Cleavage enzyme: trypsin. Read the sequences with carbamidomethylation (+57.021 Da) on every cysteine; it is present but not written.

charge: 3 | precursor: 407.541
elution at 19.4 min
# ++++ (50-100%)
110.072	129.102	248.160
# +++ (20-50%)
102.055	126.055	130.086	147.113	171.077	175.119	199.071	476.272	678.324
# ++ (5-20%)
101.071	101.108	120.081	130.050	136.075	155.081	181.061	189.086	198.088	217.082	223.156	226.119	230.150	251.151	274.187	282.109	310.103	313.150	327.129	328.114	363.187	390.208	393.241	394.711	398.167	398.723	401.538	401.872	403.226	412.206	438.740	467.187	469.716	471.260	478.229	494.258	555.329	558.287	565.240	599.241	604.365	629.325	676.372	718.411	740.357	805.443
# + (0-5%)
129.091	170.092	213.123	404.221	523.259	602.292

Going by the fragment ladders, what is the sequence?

Precursor: m/z 407.541; charge: 3+; neutral mass: 1219.601 Da.

y series from the C-terminal end, starting value H2O + H+ (19.018):
y1 147.113: +128.095 = K
y2 248.160: +101.047 = T
y3 363.187: +115.027 = D
y4 476.272: +113.085 = L/I
y5 604.365: +128.093 = K
y6 718.411: +114.046 = N
y7 805.443: +87.032 = S
Between the last y ion and the whole peptide (MH+): 415.17 = a gap of unknown composition

Partial sequence: [gap 415.17]SNKLDTK. L is written for L/I.

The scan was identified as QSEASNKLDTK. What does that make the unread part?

415.17: QSEA, 415.170 by calculation
The peptide's calculated mass is 1219.604 Da.

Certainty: very high, 99%
Fragment matches: 248.16 [y2+], 129.10 [y1-H2O+], 147.11 [y1+], 102.06 [imm(E)], 130.09 [y1-NH3+], 199.07 [b2-NH3+], 476.27 [y4+], 230.15 [y2-H2O+], 403.23 [y7++], 478.23 [b9-H2O++], 438.74 [y8++], 101.07 [a1+], 363.19 [y3+], 198.09 [b2-H2O+], 189.09 [SE-CO internal], 217.08 [SE internal], 494.26 [y9-H2O++], 805.44 [y7+], 328.11 [b3-NH3+], 604.37 [y5+], 398.17 [b4-H2O+], 718.41 [y6+], 401.87 [prec-NH3+++], 401.54 [prec-H2O+++], 394.71 [y7-NH3++], 599.24 [b6-H2O+], 101.11 [imm(K)], 327.13 [b3-H2O+]